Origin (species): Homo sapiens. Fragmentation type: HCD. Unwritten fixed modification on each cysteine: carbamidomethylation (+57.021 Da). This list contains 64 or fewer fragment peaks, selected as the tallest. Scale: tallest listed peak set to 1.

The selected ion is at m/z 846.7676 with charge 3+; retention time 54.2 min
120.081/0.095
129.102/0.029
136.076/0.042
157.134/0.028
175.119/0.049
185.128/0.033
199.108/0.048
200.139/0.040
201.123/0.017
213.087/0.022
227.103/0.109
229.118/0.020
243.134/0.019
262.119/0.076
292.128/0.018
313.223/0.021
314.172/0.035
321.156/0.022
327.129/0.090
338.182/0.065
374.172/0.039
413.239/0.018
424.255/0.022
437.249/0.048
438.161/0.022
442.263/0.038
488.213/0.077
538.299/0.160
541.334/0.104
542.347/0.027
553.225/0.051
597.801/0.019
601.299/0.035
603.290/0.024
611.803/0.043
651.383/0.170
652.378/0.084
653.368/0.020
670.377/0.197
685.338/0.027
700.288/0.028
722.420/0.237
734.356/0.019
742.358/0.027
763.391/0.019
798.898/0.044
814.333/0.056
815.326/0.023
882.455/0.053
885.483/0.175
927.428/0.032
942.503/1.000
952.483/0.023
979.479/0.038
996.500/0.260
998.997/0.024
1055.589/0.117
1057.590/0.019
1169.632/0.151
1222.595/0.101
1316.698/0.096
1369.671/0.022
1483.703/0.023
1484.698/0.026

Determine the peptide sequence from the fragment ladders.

The precursor has m/z 846.7676 and charge 3+, which gives a neutral mass of 2537.281 Da.

y series, C-terminal end first, starting from the mass of water plus a proton (19.018):
y1 175.119: +156.101 = R
y2 338.182: +163.063 = Y
y3 437.249: +99.067 = V
y4 538.299: +101.050 = T
y5 651.383: +113.084 = L/I
y6 722.420: +71.037 = A
y7 885.483: +163.063 = Y
y8 942.503: +57.020 = G
y9 1055.589: +113.086 = L/I
y10 1169.632: +114.043 = N
y11 1316.698: +147.066 = F
Gap between the last y ion and the whole peptide (MH+): 1221.59 = an unread stretch

Start at 1.007 (a proton) and follow the b series from the N-terminus:
b2 200.139: +199.132 = possibly A + K
b3 313.223: +113.084 = L/I
b4 442.263: +129.040 = E
b5 541.334: +99.071 = V
b6 670.377: +129.043 = E
b8 882.455: +212.078 = possibly D + P
b9 996.500: +114.045 = N
b11 1222.595: +226.095 = possibly E + P
b12 1369.671: +147.076 = F
b13 1483.703: +114.032 = N

Result: (199.132 Da)LEVE(212.078 Da)N(226.095 Da)FNLGYALTVYR, incomplete where a mass is shown. Any L could be I.

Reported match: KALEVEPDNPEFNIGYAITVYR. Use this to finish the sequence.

KA weighs 199.132, for the gap of 199.132.
PD weighs 212.080, for the gap of 212.078.
PE weighs 226.095, for the gap of 226.095.
Whole peptide: calculated 2537.280 Da, measured 2537.281.

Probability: 0.99
Assignments: immonium F 120.081, immonium Y 136.076, AL-CO internal 157.134, y1 175.119, AL internal 185.128, EP-CO internal 199.108, b2 200.139, TV internal 201.123, PD internal 213.087, EP internal 227.103, EV internal 229.118, LE internal 243.134, FN internal 262.119, GYA internal 292.128, b3 313.223, ALE internal 314.172, y2-NH3 321.156, PDN internal 327.129, y2 338.182, PEF internal 374.172, ALEV internal 413.239, b4-H2O 424.255, y3 437.249, b4 442.263, NPEF internal 488.213, y4 538.299, b5 541.334, PDNPE internal 553.225, PEFNI internal 601.299, b11-NH3^2 603.290, b11^2 611.803, y5 651.383, b6 670.377, b12^2 685.338, y6 722.420, b13^2 742.358, y13-NH3^2 763.391, b14^2 798.898, b8 882.455, y7 885.483, y8 942.503, b9-NH3 979.479, b9 996.500, y9 1055.589, y10 1169.632, b11 1222.595, y11 1316.698, b12 1369.671, b13 1483.703, b13 13C 1484.698